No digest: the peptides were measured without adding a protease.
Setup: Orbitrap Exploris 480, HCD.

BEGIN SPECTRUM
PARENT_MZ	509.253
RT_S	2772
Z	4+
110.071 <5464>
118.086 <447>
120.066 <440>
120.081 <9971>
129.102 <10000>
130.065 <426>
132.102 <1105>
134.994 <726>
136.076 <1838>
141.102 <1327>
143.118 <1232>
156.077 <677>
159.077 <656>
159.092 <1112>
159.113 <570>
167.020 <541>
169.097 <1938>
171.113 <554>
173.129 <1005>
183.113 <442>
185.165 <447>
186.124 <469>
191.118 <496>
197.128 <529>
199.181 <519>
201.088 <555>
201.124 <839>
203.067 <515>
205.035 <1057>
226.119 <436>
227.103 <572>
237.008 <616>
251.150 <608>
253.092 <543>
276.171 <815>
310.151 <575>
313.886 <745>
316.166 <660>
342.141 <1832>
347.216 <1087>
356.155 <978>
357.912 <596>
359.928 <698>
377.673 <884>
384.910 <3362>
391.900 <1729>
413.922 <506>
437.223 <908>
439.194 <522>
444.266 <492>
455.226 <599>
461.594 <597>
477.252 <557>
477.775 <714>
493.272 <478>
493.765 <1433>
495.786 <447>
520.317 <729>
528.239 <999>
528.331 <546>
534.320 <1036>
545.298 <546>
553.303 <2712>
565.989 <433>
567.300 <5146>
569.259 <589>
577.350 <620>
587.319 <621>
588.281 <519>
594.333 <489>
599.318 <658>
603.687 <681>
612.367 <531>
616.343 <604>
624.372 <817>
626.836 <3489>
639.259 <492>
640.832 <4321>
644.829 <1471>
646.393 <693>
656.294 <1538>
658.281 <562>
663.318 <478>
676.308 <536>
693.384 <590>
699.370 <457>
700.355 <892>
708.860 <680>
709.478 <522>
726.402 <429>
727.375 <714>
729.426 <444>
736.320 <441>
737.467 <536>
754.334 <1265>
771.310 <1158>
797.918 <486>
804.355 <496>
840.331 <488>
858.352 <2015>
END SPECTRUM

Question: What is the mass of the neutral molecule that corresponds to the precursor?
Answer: 2032.983 Da, i.e. (m/z − 1.00728) × 4.

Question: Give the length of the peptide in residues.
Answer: Peptide length = 17 residues.

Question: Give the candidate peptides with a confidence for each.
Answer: TVQRCREIFFPETAHEA [secure, 99%]

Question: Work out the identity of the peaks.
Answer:
immonium H	110.071
immonium F	120.081
a2	173.129
b2-H2O	183.113
y2-H2O	201.088
b2	201.124
int TAH	310.151
y3	356.155
y7 2+	377.673
b7 2+	437.223
int ETAH	439.194
b8 2+	493.765
y5	528.239
b9 2+	567.300
b10 2+	640.832
b6-NH3	727.375
y7-H2O	736.320
y7	754.334

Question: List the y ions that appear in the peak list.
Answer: y3, y5 and y7.

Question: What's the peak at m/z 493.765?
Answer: The signal at m/z 493.765 corresponds to b8 2+, namely the first 8 residues (TVQRCREI), charge 2+.